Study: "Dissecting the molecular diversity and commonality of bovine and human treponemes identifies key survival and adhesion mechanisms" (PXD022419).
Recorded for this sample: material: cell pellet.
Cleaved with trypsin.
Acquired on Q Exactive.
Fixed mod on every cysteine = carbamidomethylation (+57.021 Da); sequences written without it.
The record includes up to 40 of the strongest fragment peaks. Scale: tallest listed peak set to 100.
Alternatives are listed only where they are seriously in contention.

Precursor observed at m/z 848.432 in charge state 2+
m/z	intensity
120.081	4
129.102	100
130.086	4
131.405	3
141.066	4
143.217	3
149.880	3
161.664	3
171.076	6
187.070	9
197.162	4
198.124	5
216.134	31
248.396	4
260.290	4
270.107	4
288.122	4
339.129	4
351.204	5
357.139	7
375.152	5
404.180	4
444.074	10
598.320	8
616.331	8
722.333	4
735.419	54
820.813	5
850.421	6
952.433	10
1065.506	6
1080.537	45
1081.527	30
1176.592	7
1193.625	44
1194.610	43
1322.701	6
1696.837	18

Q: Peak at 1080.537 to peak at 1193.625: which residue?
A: That is a gap of 113.088, so it matches leucine or isoleucine (L/I) (residue mass 113.084).

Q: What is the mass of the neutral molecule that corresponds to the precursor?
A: Mass (neutral) 1694.849 Da, computed as (m/z − 1.00728) × 2.

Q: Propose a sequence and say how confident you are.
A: ADTSKLTEDERVGFK (confidence 0.99)

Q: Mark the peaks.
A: immonium F (120.081), y(1)-H2O (129.102), y(1)-NH3 (130.086), b(2) (187.070), b(3)-H2O (270.107), b(3) (288.122), y(3) (351.204), b(4)-H2O (357.139), b(4) (375.152), b(6)-H2O (598.320), b(6) (616.331), y(6) (735.419), y(9) (1080.537), y(10)-NH3 (1176.592), y(10) (1193.625)

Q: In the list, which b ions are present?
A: b2, b3, b4 and b6.

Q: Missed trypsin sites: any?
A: 2 altogether: after K5 and R11.

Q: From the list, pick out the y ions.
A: y3, y6, y9 and y10.